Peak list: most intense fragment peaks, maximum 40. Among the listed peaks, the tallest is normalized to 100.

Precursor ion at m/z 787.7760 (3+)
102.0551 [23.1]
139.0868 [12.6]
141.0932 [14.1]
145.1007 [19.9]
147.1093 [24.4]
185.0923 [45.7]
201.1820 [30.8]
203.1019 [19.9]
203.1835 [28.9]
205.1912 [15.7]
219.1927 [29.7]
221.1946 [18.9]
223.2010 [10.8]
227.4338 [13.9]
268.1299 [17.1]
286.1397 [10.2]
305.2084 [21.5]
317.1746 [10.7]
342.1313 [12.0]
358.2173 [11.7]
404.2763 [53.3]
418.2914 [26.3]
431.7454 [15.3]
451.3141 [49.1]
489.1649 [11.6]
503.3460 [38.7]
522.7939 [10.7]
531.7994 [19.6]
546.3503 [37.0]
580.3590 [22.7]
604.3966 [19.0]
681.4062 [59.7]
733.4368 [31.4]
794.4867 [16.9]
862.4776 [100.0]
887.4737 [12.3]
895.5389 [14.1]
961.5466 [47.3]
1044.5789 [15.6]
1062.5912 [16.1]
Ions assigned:
* 102.0551 = E immonium
* 185.0923 = int. TT-H2O
* 203.1019 = int. TT
* 305.2084 = tag ion
* 404.2763 = b1+
* 451.3141 = y1+
* 503.3460 = b2+
* 580.3590 = y2+
* 604.3966 = b3+
* 681.4062 = y3+
* 733.4368 = b4+
* 794.4867 = y4+
* 862.4776 = b5+
* 895.5389 = y5+
* 961.5466 = b6+
* 1044.5789 = b7-H2O+
* 1062.5912 = b7+
Match: [iTRAQ8plex]-VVTEEVTTTTTTITEK[iTRAQ8plex], probability 0.99
Mods: an iTRAQ 8-plex tag on the N-terminus and an iTRAQ 8-plex tag on K16
Formula: C88[13C]14H177N23[15N]2O37
Calculated monoisotopic mass: 2360.3148 Da
Bond coverage: 12 of 15

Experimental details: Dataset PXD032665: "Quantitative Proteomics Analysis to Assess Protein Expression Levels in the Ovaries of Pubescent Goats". Sample organism: Capra hircus. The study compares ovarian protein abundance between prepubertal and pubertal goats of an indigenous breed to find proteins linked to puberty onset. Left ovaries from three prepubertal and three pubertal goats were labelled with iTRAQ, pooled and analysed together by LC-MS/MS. Sample conditions: strain: Anhui white goat; material: ovary; itraq mix: prepubertal and pubertal ovaries. Proteins were subjected to digestion with trypsin. Acquisition was done on Q Exactive HF.